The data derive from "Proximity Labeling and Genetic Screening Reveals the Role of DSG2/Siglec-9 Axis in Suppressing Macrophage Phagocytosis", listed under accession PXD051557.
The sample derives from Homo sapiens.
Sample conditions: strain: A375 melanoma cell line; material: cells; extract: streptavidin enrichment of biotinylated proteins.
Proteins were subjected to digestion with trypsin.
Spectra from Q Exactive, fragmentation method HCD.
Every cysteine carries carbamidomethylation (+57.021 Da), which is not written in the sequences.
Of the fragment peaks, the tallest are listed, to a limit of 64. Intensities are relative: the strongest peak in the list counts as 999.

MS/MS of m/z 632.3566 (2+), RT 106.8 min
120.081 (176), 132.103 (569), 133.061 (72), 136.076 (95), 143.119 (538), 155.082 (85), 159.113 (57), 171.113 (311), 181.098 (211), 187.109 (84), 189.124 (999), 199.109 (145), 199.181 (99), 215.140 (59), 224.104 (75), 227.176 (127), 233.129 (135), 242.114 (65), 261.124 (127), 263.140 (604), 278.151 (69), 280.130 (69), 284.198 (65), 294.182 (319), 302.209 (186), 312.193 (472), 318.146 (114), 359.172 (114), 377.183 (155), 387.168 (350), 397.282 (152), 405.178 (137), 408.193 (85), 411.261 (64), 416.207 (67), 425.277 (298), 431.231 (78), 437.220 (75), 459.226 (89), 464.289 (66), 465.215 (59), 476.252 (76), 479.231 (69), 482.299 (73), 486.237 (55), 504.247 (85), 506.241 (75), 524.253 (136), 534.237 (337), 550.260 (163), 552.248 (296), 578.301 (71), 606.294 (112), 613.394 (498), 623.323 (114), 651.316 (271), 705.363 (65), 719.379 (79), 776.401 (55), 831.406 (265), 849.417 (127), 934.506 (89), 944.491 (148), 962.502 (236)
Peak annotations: y1 (132.103), y2 (189.124), y3 (302.209), y6 (613.394), b2 (187.109), b5 (504.247), b6 (651.316), b8 (849.417), b9 (962.502), y2-H2O (171.113), y3-H2O (284.198), y4-H2O (397.282), b5-H2O (486.237), b8-H2O (831.406), b9-H2O (944.491), a2 (159.113), a5 (476.252), a6 (623.323), a9 (934.506), internal SGP-H2O (224.104), internal SGP (242.114), internal PTL-H2O (294.182), internal PTL (312.193), internal GPY (318.146), internal SGPY (405.178), internal PYF (408.193), internal PTLL (425.277), internal GPYF (465.215), internal PTLLG (482.299), internal PYFPT (606.294), internal PYFPTL (719.379), immonium F (120.081), immonium Y (136.076)
Assignment: VSGPYFPTLLGL (high, 99%)
Modifications: none
Formula: C62H94N12O16
Calculated monoisotopic mass: 1262.6911 Da
Error: +6.0 ppm
Bonds covered: 7 of 11
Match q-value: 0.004
Taxon: Homo sapiens